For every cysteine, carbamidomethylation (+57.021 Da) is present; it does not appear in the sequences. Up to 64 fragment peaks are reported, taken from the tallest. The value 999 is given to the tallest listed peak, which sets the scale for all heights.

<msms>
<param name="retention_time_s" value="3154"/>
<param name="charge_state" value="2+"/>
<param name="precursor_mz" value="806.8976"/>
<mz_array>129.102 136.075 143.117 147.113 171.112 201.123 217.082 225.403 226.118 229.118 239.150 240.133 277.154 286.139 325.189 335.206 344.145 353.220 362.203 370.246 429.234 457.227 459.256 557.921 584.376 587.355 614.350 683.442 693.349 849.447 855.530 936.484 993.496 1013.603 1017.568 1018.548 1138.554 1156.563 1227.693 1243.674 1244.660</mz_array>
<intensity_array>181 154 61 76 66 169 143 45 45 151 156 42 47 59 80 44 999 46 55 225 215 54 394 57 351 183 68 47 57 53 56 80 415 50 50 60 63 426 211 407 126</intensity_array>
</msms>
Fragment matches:
y1: 147.11
y3: 362.20
y4: 459.26
y5: 587.36
y7: 849.45
y8: 936.48
y9: 993.50
y10: 1156.56
b2: 229.12
b3: 344.15
b4: 457.23
y1-H2O: 129.10
y10-H2O: 1138.55
a2: 201.12
a4: 429.23
int IY: 277.15
imm Y: 136.08
Interpretation: LDDIYGSFDKPSQK
Conf.: very high
Runners-up: none found
Chemical formula: C72H109N17O25; Mass error: +1.6 ppm; Explained intensity: 59%; Cleavages seen: 10 of 13; Protein's organism: Solanum lycopersicum; Neutral mass: 1611.781 Da; Order not shown by the fragments: L1-D2, F8-D9, S12-Q13

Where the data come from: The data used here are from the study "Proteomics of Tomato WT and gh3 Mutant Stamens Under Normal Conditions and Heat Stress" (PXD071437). The sample analysed here came from Solanum lycopersicum. Sample details: strain: Micro-Tom; material: stamens from 10 mm floral buds. Peptides were generated by digestion with trypsin. Data were collected on Q Exactive.